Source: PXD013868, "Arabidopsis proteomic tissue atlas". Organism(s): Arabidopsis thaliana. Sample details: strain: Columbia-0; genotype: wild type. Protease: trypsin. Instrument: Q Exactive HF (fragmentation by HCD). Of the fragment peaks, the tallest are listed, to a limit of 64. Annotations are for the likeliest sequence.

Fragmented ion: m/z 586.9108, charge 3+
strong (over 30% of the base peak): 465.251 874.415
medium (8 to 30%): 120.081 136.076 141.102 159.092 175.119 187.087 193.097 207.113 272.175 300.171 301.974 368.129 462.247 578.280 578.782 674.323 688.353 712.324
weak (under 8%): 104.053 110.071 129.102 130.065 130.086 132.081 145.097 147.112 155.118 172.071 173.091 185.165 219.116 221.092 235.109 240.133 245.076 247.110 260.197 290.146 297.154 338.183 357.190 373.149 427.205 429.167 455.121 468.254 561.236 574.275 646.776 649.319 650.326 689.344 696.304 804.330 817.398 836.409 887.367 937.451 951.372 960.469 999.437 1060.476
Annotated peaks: {"175.119": "y1 +R", "290.146": "y2 +D", "427.205": "y3 +H", "574.275": "y4 +F", "804.330": "y6 +DD", "951.372": "y7 +M[Oxidation]", "561.236": "y9^2+ +GL", "646.776": "y11^2+ +GN", "696.304": "y12^2+ +V", "221.092": "b2 +GY", "368.129": "b3 +M[Oxidation]", "887.367": "y7-CH4SO", "193.097": "a2", "104.053": "imm M", "110.071": "imm H", "120.081": "imm F", "136.076": "imm Y"}
Proposed sequence: GYM[Oxidation]VGNGLM[Oxidation]DDFHDR (99%)
PTMs: oxidation on M3 and oxidation on M9
Chemical formula: C73H107N21O26S2
Calculated monoisotopic mass: 1757.7138 Da
Mass error: -1.8 ppm
Backbone bonds with an ion: 10 of 14
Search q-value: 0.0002
Neutral mass: 1757.711 Da
Residues the ladder does not order: G1-Y2, G5-N6, G7-L8
Apparently also in the isolation window: LWGEPSEDLK/2 at m/z 587.29, with y1 147.112, y2 260.197, b2 300.171, b3 357.190, y6 688.353, y7 817.398, y8 874.415